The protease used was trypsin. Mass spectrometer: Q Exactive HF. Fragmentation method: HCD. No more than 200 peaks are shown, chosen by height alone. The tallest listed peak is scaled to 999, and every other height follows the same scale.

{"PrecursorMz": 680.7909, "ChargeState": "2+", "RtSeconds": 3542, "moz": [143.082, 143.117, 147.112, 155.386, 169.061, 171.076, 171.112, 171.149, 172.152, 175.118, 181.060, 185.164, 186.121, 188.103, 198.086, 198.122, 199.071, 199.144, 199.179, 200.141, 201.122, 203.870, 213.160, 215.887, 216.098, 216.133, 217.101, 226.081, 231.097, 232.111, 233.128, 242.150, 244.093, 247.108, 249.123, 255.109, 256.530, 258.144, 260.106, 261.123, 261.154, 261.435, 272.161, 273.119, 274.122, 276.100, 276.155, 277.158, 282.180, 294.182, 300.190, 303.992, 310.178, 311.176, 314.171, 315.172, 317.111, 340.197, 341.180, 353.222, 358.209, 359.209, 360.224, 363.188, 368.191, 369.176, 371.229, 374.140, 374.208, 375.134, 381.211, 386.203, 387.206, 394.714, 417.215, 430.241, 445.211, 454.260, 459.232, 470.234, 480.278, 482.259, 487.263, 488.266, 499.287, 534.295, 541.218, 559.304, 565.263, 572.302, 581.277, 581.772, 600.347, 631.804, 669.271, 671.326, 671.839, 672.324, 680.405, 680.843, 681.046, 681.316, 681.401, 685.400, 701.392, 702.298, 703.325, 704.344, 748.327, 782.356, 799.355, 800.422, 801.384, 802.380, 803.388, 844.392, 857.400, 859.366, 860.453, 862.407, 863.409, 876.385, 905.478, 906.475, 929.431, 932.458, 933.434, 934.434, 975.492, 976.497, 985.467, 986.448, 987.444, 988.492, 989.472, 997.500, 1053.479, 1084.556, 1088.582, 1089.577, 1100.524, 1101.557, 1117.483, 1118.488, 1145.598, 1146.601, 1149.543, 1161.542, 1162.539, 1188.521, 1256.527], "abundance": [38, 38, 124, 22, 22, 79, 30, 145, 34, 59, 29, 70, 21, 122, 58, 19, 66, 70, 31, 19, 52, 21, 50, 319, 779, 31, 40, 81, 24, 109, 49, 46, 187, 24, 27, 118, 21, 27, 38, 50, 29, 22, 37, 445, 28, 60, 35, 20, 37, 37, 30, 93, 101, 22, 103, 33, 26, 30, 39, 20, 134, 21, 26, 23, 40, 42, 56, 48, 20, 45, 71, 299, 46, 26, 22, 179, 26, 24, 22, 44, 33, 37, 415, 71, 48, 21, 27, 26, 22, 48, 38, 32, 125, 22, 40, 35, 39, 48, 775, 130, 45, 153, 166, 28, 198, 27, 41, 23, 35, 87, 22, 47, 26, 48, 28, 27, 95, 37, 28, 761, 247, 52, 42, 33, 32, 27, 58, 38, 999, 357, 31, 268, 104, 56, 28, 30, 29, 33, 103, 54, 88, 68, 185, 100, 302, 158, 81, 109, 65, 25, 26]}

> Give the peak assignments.
mz,ion
216.098,a2
986.448,y8
244.093,b2
1117.483,y9
147.112,y1
987.444,y8 13C
1118.488,y9 13C
782.356,y6
226.081,b2-H2O
375.134,b3
217.101,a2 13C
294.182,y2
929.431,y7

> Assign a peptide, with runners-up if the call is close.
NEMGFTEEEFK
How sure: 0.99

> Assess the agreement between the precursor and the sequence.
Theory gives m/z 680.7899; the error is then +1.4 ppm.

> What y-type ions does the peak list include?
y1, y2, y6, y7, y8 and y9.

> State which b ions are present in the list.
b2 and b3.

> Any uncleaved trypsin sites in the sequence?
No missed sites.